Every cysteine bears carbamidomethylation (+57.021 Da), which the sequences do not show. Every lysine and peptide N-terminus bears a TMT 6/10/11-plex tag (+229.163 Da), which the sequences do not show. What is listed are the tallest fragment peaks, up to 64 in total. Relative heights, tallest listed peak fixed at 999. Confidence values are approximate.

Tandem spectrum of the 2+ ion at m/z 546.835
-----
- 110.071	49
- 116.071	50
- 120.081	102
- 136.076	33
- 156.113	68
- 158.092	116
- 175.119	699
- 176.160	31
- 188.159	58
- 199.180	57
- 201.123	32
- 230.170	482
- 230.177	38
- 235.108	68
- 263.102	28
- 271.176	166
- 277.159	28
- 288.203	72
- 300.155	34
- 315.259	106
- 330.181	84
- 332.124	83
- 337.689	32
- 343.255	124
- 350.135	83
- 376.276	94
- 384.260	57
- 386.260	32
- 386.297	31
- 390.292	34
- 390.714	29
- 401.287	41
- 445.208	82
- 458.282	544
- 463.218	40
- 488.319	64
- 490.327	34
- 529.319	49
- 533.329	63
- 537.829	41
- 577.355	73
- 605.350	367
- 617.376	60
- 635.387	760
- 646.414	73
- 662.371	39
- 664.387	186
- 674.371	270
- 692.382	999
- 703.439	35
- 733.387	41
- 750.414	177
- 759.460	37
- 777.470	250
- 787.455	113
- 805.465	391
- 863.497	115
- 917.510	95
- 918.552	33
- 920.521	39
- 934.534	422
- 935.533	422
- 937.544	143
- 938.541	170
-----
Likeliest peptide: LDFSLIR (99%)
Modified residues: only the fixed ones
Formula: C48[13C]4H86N11[15N]O13
Explained intensity: 72%
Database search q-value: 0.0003
What each peak is:
-----
- 110.071	49 (unknown)
- 116.071	50 (unknown)
- 120.081	102 (imm. F)
- 136.076	33 (unknown)
- 156.113	68 (unknown)
- 158.092	116 (y1-NH3)
- 175.119	699 (y1)
- 176.160	31 (unknown)
- 188.159	58 (unknown)
- 199.180	57 (unknown)
- 201.123	32 (internal SL)
- 230.170	482 (cleaved tag)
- 230.177	38 (unknown)
- 235.108	68 (internal FS)
- 263.102	28 (internal DF)
- 271.176	166 (y2-NH3)
- 277.159	28 (unknown)
- 288.203	72 (y2)
- 300.155	34 (unknown)
- 315.259	106 (a1)
- 330.181	84 (unknown)
- 332.124	83 (internal DFS-H2O)
- 337.689	32 (unknown)
- 343.255	124 (b1)
- 350.135	83 (internal DFS)
- 376.276	94 (unknown)
- 384.260	57 (y3-NH3)
- 386.260	32 (unknown)
- 386.297	31 (unknown)
- 390.292	34 (unknown)
- 390.714	29 (unknown)
- 401.287	41 (y3)
- 445.208	82 (unknown)
- 458.282	544 (b2)
- 463.218	40 (internal DFSL)
- 488.319	64 (y4)
- 490.327	34 (unknown)
- 529.319	49 (unknown)
- 533.329	63 (unknown)
- 537.829	41 (parent-H2O++)
- 577.355	73 (a3)
- 605.350	367 (b3)
- 617.376	60 (y5-H2O)
- 635.387	760 (y5)
- 646.414	73 (unknown)
- 662.371	39 (unknown)
- 664.387	186 (a4)
- 674.371	270 (b4-H2O)
- 692.382	999 (b4)
- 703.439	35 (unknown)
- 733.387	41 (y6-NH3)
- 750.414	177 (y6)
- 759.460	37 (unknown)
- 777.470	250 (a5)
- 787.455	113 (b5-H2O)
- 805.465	391 (b5)
- 863.497	115 (unknown)
- 917.510	95 (unknown)
- 918.552	33 (b6)
- 920.521	39 (unknown)
- 934.534	422 (unknown)
- 935.533	422 (unknown)
- 937.544	143 (unknown)
- 938.541	170 (unknown)
-----

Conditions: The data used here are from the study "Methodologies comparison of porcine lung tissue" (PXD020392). Source organism: Sus scrofa domesticus. Experimental condition: material: lung tissue; tmt mix: control and hydrogen sulfide inhalation lung samples; fraction: fraction 4. Enzyme: trypsin. The instrument in this experiment was Orbitrap Fusion Lumos; ions were fragmented by HCD.